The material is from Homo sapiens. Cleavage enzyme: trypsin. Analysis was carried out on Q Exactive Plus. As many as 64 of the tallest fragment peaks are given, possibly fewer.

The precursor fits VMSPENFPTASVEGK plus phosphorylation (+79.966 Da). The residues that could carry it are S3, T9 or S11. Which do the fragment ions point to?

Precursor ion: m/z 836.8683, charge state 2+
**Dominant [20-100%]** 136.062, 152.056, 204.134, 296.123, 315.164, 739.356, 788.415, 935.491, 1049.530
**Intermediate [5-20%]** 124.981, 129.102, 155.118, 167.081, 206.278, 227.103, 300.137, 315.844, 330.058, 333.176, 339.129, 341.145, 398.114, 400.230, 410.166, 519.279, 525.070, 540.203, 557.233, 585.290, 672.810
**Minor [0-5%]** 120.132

Agreement with y8 at 788.415, y9 at 935.491 and y10 at 1049.530 is found for S3 but not for T9. S3 fits y8 at 788.415, y9 at 935.491 and y10 at 1049.530; the alternative, S11, fails to. The modification lies on S3, hence VMS(ph)PENFPTASVEGK.

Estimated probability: 0.99
Fragment assignments:
129.102 y1-H2O
204.134 y2
227.103 int(PE)
300.137 b3-H3PO4
315.164 y3-H2O
333.176 y3
341.145 int(PEN)
398.114 b3
519.279 y5
585.290 int(PTASVE)
788.415 y8
935.491 y9
1049.530 y10